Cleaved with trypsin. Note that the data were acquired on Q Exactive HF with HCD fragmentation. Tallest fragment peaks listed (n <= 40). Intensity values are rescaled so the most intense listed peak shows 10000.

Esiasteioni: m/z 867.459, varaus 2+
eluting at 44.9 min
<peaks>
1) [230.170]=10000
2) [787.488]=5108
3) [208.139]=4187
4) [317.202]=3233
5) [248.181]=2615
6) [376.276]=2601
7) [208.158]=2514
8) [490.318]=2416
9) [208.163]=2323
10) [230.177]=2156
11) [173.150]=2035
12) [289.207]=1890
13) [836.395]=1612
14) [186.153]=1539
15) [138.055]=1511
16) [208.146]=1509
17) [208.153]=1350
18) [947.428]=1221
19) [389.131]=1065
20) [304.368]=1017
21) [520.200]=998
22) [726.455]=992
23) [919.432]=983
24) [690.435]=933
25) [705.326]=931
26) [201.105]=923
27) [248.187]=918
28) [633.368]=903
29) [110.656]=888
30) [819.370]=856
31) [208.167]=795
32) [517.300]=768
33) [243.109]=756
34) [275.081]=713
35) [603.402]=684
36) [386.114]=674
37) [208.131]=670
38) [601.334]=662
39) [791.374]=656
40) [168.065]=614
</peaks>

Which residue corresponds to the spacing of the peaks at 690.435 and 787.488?
Taking the difference yields 97.053, in agreement with proline (P), residue mass 97.053.

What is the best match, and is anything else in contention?
(tmt)-SPMC(cam)NQPSINK(tmt)
Probability: 99%

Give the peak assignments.
whole tag 230.170; a1 289.207; b1 317.202; y1 376.276; int(PMC(cam)) 389.131; y2 490.318; a3 517.300; y3 603.402; y4 690.435; b4 705.326; y5 787.488; a5 791.374; b5 819.370; a6 919.432; b6 947.428

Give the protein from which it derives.
3',5'-cyclic-AMP phosphodiesterase 4D (PDE4D, Q08499), residues 255 to 265.

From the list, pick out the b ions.
b1, b4, b5 and b6.